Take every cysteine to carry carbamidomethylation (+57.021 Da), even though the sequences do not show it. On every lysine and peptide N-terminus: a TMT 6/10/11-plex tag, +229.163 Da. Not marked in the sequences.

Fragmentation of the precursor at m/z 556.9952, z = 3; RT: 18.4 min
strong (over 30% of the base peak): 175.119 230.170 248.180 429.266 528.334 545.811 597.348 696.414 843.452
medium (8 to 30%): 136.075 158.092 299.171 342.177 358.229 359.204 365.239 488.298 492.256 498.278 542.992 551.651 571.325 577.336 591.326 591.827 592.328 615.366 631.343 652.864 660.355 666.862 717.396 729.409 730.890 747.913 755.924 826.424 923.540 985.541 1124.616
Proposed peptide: GAAVSNNIVVRPSR - 99%
Modified residues: only the fixed ones | Molecular formula: C68[13C]4H126N23[15N]O21 | Theoretical neutral mass: 1667.9634 Da | Precursor mass error: +0.2 ppm | Intensity explained: 51% | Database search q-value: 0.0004 | Measured neutral mass: 1667.964 Da | Residues the ladder does not order: G1-A2, I8-R11, P12-S13
Assigned peaks: 158.092 -> y1-NH3, 175.119 -> y1, 230.170 -> whole tag, 342.177 -> y3-NH3, 358.229 -> b2, 359.204 -> y3, 429.266 -> b3, 498.278 -> y4-NH3, 528.334 -> b4, 571.325 -> y10^2+, 615.366 -> b5, 696.414 -> y6-NH3, 729.409 -> b6, 826.424 -> b7-NH3, 843.452 -> b7, 923.540 -> y8-NH3, 1124.616 -> y10-NH3

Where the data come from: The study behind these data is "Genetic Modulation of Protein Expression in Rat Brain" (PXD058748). The biological source of the sample is Rattus norvegicus. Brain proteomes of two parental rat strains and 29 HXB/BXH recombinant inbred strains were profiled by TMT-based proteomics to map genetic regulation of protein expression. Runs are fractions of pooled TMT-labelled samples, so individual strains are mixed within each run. Conditions of this sample: material: whole brain. The peptides result from digestion with trypsin. Mass spectrometer Orbitrap Fusion, fragmentation HCD.